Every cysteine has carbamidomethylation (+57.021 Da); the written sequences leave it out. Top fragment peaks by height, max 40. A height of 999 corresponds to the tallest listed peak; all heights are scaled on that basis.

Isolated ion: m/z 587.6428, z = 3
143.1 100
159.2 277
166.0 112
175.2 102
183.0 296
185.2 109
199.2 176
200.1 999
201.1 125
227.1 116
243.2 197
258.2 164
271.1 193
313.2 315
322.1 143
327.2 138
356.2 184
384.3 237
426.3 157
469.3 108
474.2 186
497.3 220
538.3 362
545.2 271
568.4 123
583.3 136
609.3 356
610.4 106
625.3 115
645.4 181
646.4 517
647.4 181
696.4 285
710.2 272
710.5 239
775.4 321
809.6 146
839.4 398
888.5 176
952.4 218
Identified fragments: y1 175.2, y2 322.1, y4 538.3, y5 609.3, y6 710.2, y7 839.4, y8 952.4, b2 200.1, b3 313.2, b4 426.3, b5 497.3, b6 568.4, b8 696.4, b9 809.6, b2-NH3 183.0, y5 isotope 610.4
Leading candidate: AQILAAAGIIETASEM(+15.99)R [confident, 99%]
Mods: oxidation on M16
Explained intensity: 50%
Bond coverage: 13 of 16
Protein: Uncharacterized protein (AB1Y20_018575, A0AB34JQB4)
Measured neutral mass: 1759.907 Da
Stretches of unproven order: A1-Q2, A7-G8, S14-E15

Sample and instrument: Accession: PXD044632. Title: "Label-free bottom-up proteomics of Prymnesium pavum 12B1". The sample derives from Prymnesium parvum. Recorded for this sample: strain: 12B1; material: lyophilized cell pellet; extract: tryptic peptides (urea/SDS lysate). The peptides result from digestion with trypsin. How were the spectra acquired? On Orbitrap Fusion, using HCD. Fragment tolerance: 0.5 m/z.